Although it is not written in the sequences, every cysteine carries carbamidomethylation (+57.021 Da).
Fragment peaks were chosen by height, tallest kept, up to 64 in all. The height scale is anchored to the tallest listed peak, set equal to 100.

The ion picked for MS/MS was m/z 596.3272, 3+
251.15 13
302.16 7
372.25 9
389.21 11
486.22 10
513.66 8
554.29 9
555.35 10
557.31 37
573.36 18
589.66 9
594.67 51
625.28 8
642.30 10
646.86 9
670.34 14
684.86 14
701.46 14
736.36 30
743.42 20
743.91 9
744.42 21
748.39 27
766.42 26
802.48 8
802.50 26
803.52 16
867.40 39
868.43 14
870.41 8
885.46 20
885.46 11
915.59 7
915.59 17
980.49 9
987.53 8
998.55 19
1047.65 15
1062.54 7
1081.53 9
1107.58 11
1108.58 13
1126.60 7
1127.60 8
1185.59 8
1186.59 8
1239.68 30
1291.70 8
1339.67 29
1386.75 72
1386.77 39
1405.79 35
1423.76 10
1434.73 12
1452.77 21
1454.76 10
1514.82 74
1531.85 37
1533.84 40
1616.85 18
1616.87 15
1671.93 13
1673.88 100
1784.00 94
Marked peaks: 372.25 y3 +KPK, 748.39 y6 +DNF, 885.46 y7 +H, 998.55 y8 +L, 1126.60 y9 +Q, 1239.68 y10 +L, 1386.75 y11 +F, 743.42 y12++ +V, 1616.85 y13 +M, 1673.88 y14 +G, 302.16 b3 +LGM, 868.43 y7-NH3, 1108.58 y9-H2O, 389.21 internal FLQ, 1127.60 y9 isotope
Putative IDs:
#1 LGMVFLQLHDNFKPK (99%)
Modified residues: none
Chemical formula: C84H131N21O20S
Monoisotopic mass: 1785.9600 Da
Mass error: -0.1 ppm
Bond coverage: 10 of 14
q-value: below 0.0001
Order not fixed by the main ion series: D10-F12, K13-K15

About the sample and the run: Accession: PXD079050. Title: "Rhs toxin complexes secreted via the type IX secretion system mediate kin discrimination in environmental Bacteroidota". The sample was taken from Chryseobacterium nematophagum. Sample details: material: culture supernatant (secreted proteins); genotype: wild type; time: overnight culture; extract: TCA precipitation. Proteins were cut into peptides with trypsin. MS instrument: timsTOF HT.